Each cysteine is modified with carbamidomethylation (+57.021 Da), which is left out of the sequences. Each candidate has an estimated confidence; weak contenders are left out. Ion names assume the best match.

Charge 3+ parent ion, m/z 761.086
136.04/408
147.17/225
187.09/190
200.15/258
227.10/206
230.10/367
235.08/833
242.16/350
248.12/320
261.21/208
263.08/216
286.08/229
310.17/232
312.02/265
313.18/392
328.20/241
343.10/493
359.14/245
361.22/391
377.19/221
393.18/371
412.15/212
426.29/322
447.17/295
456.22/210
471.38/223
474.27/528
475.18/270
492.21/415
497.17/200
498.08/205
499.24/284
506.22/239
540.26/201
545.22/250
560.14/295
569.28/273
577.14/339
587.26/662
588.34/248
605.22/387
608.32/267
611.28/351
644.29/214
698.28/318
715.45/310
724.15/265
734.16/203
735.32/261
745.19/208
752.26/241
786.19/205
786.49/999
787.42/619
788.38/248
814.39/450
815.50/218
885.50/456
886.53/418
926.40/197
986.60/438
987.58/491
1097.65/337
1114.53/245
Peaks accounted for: {"y1 +K": 147.17, "y2 +T": 248.12, "y3 +L": 361.22, "y4 +L": 474.27, "y6 +QI": 715.45, "y7 +A": 786.49, "y8 +V": 885.50, "y9 +T": 986.60, "y10 +Q": 1114.53, "b2 +VY": 263.08, "b3 +N": 377.19, "b4 +D": 492.21, "b5 +L": 605.22, "b6 +F": 752.26, "b8 +SS": 926.40, "y4-H2O": 456.22, "y5-H2O": 569.28, "b3-H2O": 359.14, "b6-NH3": 735.32, "a2": 235.08, "y5 or b5-H2O": 587.26, "imm(Y)": 136.04, "y7 M+1": 787.42}
Peptide matches:
- VYNDLFSSLQQTVAQILLTK [99%]
Elemental formula: C104H169N25O32 | Cleavages seen: 15 of 19 | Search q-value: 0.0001 | Protein: Glutamate 5-kinase (proB, Q114A6) | Taxon: Trichodesmium erythraeum | Measured neutral mass: 2280.236 Da | Stretches of unproven order: V1-Y2, L9-Q10, Q15-I16

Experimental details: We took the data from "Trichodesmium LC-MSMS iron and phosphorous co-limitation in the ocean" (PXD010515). Organism(s): Trichodesmium erythraeum IMS101. The sample: strain: IMS101. The peptides result from digestion with trypsin. Recorded on Orbitrap Fusion. Fragment masses are of low resolution, good to about 0.5 m/z.